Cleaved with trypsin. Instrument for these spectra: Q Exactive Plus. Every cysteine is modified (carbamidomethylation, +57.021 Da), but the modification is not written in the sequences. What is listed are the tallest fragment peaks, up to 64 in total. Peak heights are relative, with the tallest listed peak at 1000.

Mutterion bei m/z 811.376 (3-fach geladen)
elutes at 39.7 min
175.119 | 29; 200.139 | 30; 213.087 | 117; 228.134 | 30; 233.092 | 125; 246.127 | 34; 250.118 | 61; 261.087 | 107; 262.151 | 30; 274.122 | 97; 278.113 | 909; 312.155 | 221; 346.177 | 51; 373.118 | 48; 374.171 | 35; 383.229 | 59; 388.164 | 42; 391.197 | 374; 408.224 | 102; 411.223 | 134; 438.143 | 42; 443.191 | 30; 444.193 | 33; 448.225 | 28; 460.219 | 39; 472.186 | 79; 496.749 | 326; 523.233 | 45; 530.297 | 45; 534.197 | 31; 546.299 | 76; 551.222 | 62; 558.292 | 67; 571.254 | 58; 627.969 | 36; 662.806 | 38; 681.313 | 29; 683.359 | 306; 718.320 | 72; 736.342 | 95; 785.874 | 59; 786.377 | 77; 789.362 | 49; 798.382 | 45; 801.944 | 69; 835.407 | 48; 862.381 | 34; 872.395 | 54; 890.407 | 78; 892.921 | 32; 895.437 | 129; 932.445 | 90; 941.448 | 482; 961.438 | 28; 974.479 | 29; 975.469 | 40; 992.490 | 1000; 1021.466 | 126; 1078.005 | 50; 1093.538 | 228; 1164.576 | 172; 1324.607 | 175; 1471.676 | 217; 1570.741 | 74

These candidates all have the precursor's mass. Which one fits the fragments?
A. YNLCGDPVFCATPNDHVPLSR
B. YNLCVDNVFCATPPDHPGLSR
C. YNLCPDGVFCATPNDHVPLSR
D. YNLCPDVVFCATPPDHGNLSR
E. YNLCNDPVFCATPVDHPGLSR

It's D: YNLCPDVVFCATPPDHGNLSR. Matched b and y ions stand at 8 for A, 8 for B, 10 for C, 26 for D and 8 for E.

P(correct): 99%
Fragment assignments: 175.119 [y(1)] | 200.139 [NL-28 internal] | 213.087 [PD internal] | 228.134 [NL internal] | 246.127 [LC-28 internal] | 250.118 [a(2)] | 261.087 [b(2)-17] | 262.151 [y(2)] | 274.122 [LC internal] | 278.113 [b(2)] | 312.155 [PDV internal] | 373.118 [CPD internal] | 374.171 [b(3)-17] | 388.164 [NLC internal] | 391.197 [b(3)] | 411.223 [PDVV internal] | 448.225 [y(8)^2+] | 472.186 [CPDV internal] | 496.749 [y(9)^2+] | 534.197 [b(4)-17] | 546.299 [y(5)] | 558.292 [PDVVF internal] | 662.806 [y(12)^2+] | 681.313 [y(18)^3+] | 683.359 [y(6)] | 718.320 [PDVVFC internal] | 736.342 [y(13)^2+] | 785.874 [y(14)^2+] | 786.377 [y(14)^2+ 13C] | 798.382 [y(7)] | 835.407 [y(15)^2+] | 862.381 [b(7)] | 892.921 [y(16)^2+] | 895.437 [y(8)] | 932.445 [y(17)-18^2+] | 941.448 [y(17)^2+] | 961.438 [b(8)] | 974.479 [y(9)-18] | 975.469 [y(9)-17] | 992.490 [y(9)] | 1021.466 [y(18)^2+] | 1078.005 [y(19)^2+] | 1093.538 [y(10)] | 1164.576 [y(11)] | 1324.607 [y(12)] | 1471.676 [y(13)] | 1570.741 [y(14)]